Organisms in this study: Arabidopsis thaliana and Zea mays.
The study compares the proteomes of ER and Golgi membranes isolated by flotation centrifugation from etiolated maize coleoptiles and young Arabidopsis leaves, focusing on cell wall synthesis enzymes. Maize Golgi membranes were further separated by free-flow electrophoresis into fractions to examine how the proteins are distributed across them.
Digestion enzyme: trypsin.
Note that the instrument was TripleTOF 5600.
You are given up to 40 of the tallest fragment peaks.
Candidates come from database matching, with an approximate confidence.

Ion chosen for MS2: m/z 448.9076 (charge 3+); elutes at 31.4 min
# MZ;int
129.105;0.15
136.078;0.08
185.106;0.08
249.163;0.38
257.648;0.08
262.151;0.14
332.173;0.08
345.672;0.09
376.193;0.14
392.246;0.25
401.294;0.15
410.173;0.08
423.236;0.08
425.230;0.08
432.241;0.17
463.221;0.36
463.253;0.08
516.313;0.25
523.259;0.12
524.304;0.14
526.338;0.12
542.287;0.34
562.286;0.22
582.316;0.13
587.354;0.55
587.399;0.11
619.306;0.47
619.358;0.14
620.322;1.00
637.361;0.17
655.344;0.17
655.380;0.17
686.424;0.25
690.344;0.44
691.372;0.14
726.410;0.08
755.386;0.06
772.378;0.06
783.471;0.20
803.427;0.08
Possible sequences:
  TTEPLLAGVSNDK | very high, 99%
PTMs: none
Molecular formula: C57H97N15O22
Monoisotopic mass: 1343.6933 Da
Cleavages seen: 6 of 12
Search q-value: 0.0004
Precursor neutral mass: 1343.701 Da
Order not fixed by the main ion series: T1-L5, N11-K13
Peak annotations:
ion	m/z
y3 +NDK	376.193
y4 +S	463.221
y5 +V	562.286
y6 +G	619.306
y7 +A	690.344
y7^2	345.672
y8 +L	803.427
b5	542.287
b6 +L	655.380
b7 +A	726.410
y1-H2O	129.105
b6-H2O	637.361
Probably mixed in: NPVADIIR (2+, m/z 449.26): y3 401.294, y4 516.313, y5 587.354, y6 686.424, y7 783.471